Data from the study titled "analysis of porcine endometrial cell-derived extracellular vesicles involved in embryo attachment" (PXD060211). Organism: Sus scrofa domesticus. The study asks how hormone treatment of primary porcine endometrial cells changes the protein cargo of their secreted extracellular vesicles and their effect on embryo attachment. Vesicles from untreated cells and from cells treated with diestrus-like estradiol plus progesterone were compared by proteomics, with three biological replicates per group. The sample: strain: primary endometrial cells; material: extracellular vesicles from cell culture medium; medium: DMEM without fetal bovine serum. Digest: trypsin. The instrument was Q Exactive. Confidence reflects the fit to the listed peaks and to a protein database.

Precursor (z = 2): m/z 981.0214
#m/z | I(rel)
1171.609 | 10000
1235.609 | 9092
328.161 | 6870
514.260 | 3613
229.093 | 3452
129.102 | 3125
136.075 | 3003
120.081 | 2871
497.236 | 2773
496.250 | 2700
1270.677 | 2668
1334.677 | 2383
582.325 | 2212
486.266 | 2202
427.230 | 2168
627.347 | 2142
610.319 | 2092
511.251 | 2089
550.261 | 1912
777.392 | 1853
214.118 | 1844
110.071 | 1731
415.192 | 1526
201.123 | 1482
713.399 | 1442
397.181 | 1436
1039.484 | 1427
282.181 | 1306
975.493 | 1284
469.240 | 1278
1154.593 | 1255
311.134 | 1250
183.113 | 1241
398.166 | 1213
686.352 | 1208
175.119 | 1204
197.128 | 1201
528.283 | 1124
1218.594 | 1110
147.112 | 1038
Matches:
#1 ISVNNVVPVFDNLM(ox)QQK | good, 90%
Modifications: oxidation on M14; Calculated mass: 1960.0088 Da; Mass error: +9.9 ppm; Explained intensity: 69%
What each peak is:
ion	m/z
y10-CH4SO	1171.609
y10	1235.609
internal-VNN	328.161
y1-H2O	129.102
imm. F	120.081
y11-CH4SO	1270.677
y11	1334.677
y4-CH4SO	486.266
internal-VNNV	427.230
b6	627.347
b6-NH3	610.319
b5-NH3	511.251
y4	550.261
y6	777.392
internal-SVNN	415.192
b2	201.123
y6-CH4SO	713.399
y8	1039.484
b3-H2O	282.181
y8-CH4SO	975.493
b2-H2O	183.113
internal-PVFDNL	686.352
b5	528.283
y10-NH3	1218.594
y1	147.112